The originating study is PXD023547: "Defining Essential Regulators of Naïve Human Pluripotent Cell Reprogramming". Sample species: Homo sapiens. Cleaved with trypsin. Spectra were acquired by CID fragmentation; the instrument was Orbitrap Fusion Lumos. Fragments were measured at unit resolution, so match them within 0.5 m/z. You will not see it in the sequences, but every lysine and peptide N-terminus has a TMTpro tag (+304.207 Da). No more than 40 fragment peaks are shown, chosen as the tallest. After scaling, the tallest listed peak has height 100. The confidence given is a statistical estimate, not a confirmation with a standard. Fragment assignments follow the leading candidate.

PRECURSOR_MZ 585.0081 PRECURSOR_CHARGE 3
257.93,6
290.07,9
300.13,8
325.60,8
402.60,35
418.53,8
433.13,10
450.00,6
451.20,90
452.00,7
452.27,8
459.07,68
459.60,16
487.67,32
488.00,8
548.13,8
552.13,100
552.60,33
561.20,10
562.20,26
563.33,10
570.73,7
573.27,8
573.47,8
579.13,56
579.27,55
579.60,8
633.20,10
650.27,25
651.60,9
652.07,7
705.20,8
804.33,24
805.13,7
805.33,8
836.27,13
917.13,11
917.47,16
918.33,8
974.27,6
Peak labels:
  451.20 y1 +K
  579.27 y2 +Q
  290.07 y2²⁺
  650.27 y3 +A
  325.60 y3²⁺
  836.27 y5 +GE
  418.53 y5²⁺
  433.13 b1 +Q
  705.20 b4 +SAN
  804.33 b5 +V
  402.60 b5²⁺
  917.47 b6 +L
  459.07 b6²⁺
  487.67 b7²⁺ +G
  552.13 b8²⁺ +E
  561.20 y2-H2O
  562.20 y2-NH3
  633.20 y3-NH3
  651.60 b10²⁺ or y10-H2O²⁺
  563.33 y2-NH3+i
  918.33 b6+i
Putative peptide: QSANVLGEAQK
ID confidence: almost certain, 99%
Molecular formula: C63[13C]14H131N17[15N]4O24
Precursor error: -0.1 ppm
Share of listed intensity explained: 72%
Backbone bonds with an ion: 8 of 10
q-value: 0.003
From protein: Immunoglobulin G-binding protein A (spa, P38507)
Location: 74-84
Organism: Staphylococcus aureus
Neutral mass: 1752.002 Da
Peptide ends: one end was not made by the enzyme